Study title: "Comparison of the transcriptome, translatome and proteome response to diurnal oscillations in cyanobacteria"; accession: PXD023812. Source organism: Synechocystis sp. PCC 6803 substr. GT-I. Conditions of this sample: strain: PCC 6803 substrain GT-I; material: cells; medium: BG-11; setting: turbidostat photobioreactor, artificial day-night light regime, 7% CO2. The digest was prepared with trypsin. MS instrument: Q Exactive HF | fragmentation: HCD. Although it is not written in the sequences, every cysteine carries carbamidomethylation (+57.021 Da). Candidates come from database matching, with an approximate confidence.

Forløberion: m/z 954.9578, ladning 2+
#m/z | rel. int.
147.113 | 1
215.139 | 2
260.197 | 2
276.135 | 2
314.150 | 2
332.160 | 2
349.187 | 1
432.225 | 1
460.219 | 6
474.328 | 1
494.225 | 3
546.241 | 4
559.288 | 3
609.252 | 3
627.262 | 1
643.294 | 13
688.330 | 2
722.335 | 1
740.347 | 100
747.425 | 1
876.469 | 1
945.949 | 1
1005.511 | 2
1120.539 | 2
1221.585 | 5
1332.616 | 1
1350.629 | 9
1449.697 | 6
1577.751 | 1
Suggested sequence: PSFQVETDEESGETIIK, probability 0.99
Modified residues: none
Molecular formula: C82H129N19O33
Calculated monoisotopic mass: 1907.9000 Da
Mass error: +0.5 ppm
Cleavages seen: 11 of 16
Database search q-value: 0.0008
Protein's organism: Synechocystis sp.
Termini: one end was not made by the enzyme
Ion assignments: 1350.629 y12, 460.219 b4, 1449.697 y13, 1221.585 y11, 559.288 b5, 1120.539 y10, 314.150 b3-H2O, 1005.511 y9, 688.330 b6, 332.160 b3, 260.197 y2, 747.425 y7, 945.949 prec-H2O^2, 474.328 y4, 1577.751 y14, 1332.616 y12-H2O, 432.225 a4, 876.469 y8, 147.113 y1